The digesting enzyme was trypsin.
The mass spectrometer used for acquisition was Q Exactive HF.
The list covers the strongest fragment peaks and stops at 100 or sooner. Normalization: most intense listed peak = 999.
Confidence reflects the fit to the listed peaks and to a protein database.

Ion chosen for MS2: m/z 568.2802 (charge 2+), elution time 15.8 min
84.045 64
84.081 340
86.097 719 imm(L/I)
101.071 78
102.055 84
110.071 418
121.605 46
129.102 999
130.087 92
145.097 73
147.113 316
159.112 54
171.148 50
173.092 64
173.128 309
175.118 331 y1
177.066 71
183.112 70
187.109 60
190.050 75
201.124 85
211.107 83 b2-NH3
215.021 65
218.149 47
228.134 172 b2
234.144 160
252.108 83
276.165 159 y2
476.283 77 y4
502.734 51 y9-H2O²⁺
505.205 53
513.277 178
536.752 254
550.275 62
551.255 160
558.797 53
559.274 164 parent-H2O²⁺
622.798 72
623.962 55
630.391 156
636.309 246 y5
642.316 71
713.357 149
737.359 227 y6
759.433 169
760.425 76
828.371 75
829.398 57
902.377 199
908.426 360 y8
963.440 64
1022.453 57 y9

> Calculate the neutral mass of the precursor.
Result 1134.546 Da; calc: (m/z − 1.00728) × 2.

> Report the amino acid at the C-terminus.
R (arginine).

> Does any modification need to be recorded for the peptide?
Yes. The peptide carries the following: carbamidomethylation on C6.

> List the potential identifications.
1. LNGNTC(cam)TVTR (very strong, 99%)

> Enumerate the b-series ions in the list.
b2.

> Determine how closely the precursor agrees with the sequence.
m/z (calc) = 568.2799; error = +0.6 ppm.

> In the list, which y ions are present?
y1, y2, y4, y5, y6, y8 and y9.